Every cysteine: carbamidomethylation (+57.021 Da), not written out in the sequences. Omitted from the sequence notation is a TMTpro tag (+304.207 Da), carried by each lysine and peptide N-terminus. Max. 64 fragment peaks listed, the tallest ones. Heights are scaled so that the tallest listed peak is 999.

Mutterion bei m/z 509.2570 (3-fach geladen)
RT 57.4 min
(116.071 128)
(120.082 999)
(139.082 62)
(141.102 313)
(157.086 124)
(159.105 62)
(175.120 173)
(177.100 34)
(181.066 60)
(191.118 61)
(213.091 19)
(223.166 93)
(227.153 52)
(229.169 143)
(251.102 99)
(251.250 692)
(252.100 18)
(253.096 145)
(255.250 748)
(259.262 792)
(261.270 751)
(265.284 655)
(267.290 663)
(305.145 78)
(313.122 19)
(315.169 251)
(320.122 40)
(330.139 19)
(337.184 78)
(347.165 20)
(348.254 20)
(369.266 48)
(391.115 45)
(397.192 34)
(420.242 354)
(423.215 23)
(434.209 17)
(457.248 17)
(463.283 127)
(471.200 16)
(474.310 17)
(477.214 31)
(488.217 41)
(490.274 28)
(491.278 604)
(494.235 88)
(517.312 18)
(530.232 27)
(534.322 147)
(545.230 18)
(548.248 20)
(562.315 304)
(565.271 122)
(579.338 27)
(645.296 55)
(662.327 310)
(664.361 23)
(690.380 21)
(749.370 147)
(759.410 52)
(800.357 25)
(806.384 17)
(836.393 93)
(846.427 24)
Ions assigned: 175.120 = y1+ +R | 347.165 = y3+ +GD | 494.235 = y4+ +F | 565.271 = y5+ +A | 662.327 = y6+ +P | 749.370 = y7+ +S | 836.393 = y8+ +S | 420.242 = b1+ +D | 491.278 = b2+ +A | 562.315 = b3+ +A | 690.380 = b4+ +Q | 330.139 = y3-NH3+ | 477.214 = y4-NH3+ | 548.248 = y5-NH3+ | 645.296 = y6-NH3+ | 759.410 = b5-H2O+ | 846.427 = b6-H2O+ | 463.283 = a2+ | 534.322 = a3+ | 320.122 = FGD internal | 488.217 = PAFGD internal | 120.082 = imm F
Proposed peptide: DAAQSSPAFGDR [0.99]
Error: -0.1 ppm
Taxon: Cricetulus griseus
Precursor neutral mass: 1524.749 Da

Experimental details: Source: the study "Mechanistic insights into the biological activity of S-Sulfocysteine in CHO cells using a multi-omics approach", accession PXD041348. The biological material was derived from Cricetulus griseus. Conditions of this sample: run type: fraction series; strain: CHO-K1 GS; material: cells; extract: tryptic peptides, high pH reversed-phase fraction; fraction: fraction 1. Peptides were produced with trypsin as the protease. Spectra from timsTOF Pro.